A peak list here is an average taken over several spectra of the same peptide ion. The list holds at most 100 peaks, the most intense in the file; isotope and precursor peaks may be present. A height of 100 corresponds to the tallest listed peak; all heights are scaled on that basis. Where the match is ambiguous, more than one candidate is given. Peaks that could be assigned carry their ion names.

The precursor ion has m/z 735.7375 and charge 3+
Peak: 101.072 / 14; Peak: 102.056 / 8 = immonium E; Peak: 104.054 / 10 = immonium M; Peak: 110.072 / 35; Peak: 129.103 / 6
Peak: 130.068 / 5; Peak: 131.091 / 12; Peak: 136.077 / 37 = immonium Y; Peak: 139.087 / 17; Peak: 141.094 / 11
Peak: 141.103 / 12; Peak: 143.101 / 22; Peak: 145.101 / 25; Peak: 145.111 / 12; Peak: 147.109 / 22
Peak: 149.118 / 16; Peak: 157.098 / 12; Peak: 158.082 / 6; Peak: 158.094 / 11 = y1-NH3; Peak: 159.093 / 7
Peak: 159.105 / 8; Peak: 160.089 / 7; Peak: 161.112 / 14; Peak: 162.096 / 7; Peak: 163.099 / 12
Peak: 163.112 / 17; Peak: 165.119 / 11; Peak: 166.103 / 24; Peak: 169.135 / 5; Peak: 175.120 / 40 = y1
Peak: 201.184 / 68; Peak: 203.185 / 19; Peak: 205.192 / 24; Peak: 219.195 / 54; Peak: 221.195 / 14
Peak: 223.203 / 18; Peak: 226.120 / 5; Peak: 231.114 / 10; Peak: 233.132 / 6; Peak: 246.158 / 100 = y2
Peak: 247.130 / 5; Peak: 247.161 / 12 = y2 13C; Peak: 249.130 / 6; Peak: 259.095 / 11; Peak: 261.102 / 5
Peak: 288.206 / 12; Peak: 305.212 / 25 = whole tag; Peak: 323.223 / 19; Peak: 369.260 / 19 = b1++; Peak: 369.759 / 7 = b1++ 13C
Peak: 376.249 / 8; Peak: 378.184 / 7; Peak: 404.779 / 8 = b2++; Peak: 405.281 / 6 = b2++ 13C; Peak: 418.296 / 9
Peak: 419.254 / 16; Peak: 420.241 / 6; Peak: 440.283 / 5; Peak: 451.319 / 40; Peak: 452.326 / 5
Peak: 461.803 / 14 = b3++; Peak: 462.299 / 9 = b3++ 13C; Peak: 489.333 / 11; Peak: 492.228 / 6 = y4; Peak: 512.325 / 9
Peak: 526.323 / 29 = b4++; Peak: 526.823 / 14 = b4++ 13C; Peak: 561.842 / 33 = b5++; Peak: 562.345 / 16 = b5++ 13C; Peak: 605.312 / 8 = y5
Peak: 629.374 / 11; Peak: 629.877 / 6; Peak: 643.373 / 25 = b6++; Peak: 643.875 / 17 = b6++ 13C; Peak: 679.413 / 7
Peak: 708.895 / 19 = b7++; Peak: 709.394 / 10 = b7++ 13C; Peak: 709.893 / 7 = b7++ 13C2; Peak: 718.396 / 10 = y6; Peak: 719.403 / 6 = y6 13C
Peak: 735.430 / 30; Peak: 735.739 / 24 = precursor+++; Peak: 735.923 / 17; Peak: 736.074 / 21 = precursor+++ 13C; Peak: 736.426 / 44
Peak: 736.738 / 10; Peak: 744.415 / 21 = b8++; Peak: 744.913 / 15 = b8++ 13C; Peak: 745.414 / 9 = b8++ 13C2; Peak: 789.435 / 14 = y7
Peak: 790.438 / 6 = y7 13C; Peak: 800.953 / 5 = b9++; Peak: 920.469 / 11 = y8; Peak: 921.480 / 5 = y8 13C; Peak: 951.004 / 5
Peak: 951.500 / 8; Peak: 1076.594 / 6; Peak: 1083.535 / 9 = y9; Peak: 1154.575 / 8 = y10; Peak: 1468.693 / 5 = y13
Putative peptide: (+304.21)-K(+304.21)ANEAYMALIMDAR
Reliability: 0.99
Other contenders: nothing close
PTMs: an iTRAQ 8-plex tag on the N-terminus and an iTRAQ 8-plex tag on K1 | Elemental formula: C82[13C]14H161N25[15N]2O27S2 | Theoretical neutral mass: 2204.1907 Da | Share of listed intensity explained: 43% | Cleavages seen: 12 of 13 | Species: Escherichia coli

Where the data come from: Sample source (organism): Escherichia coli. These are HCD spectra.